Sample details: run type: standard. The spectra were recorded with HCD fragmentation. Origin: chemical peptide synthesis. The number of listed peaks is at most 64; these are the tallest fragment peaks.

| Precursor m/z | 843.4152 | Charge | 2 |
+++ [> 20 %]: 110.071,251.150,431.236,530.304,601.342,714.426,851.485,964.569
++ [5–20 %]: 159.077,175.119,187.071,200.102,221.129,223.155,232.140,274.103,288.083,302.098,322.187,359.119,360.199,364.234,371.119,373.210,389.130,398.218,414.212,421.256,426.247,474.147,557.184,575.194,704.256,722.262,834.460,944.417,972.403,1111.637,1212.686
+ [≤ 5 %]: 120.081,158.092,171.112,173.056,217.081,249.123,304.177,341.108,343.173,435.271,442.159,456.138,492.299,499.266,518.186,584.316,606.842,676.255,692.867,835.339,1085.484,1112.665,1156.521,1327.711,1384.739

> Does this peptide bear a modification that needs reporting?
Negative.

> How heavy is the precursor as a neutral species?
That works out to 1684.816 Da: (m/z − 1.00728) × 2.

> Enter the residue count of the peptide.
Number of residues: 16.

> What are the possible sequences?
DADGDTFLHIAVAQGR (confidence 0.99)

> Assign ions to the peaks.
110.071: H immonium
120.081: F immonium
158.092: y1-17
159.077: a2
171.112: internal AV
173.056: internal DG
175.119: y1
187.071: b2
200.102: internal AQ
217.081: internal DT
221.129: internal TF-28
223.155: internal LH-28
232.140: y2
249.123: internal TF
251.150: internal LH
274.103: a3
288.083: internal DGD
302.098: b3
322.187: internal HIA
341.108: b4-18
343.173: y3-17
359.119: b4
360.199: y3
364.234: internal LHI
389.130: internal DGDT
398.218: internal FLH
414.212: y4-17
421.256: internal HIAV
426.247: y8(2+)
431.236: y4
435.271: internal LHIA
456.138: b5-18
474.147: b5
499.266: internal TFLH
530.304: y5
557.184: b6-18
575.194: b6
584.316: y6-17
601.342: y6
606.842: y11(2+)
692.867: y13(2+)
704.256: b7-18
714.426: y7
722.262: b7
834.460: y8-17
835.339: b8
851.485: y8
944.417: a9
964.569: y9
972.403: b9
1085.484: b10
1111.637: y10
1156.521: b11
1212.686: y11
1327.711: y12
1384.739: y13

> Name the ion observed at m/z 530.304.
m/z 530.304 = y5; the last 5 residues (VAQGR), charge 1+.